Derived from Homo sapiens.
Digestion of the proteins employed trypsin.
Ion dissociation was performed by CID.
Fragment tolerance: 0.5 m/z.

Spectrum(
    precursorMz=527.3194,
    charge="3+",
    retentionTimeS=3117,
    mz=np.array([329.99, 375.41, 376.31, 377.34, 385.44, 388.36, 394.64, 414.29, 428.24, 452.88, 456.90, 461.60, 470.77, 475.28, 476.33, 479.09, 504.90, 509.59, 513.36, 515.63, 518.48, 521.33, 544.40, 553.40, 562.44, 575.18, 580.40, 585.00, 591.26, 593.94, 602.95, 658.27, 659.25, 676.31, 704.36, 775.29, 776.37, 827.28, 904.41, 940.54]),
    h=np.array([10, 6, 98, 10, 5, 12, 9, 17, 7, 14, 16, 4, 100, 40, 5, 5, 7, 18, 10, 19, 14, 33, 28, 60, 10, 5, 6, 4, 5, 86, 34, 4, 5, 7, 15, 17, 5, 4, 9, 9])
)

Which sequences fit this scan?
{"(tmt)-TLFLAENSVK(tmt)": "almost certain"}

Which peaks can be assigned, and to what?
376.31 is y1+, 475.28 is y2+, 562.44 is y3+, 676.31 is y4+, 591.26 is b3+, 704.36 is b4+, 775.29 is b5+, 388.36 is b5++, 904.41 is b6+, 452.88 is b6++, 509.59 is b7++, 553.40 is b8++, 602.95 is b9++, 658.27 is y4-H2O+, 659.25 is y4-NH3+, 593.94 is b9-H2O++, 544.40 is b8-H2O++ or y3-H2O+, 521.33 is p-H2O+++, 377.34 is y1+ isotope, 476.33 is y2+ isotope, 776.37 is b5+ isotope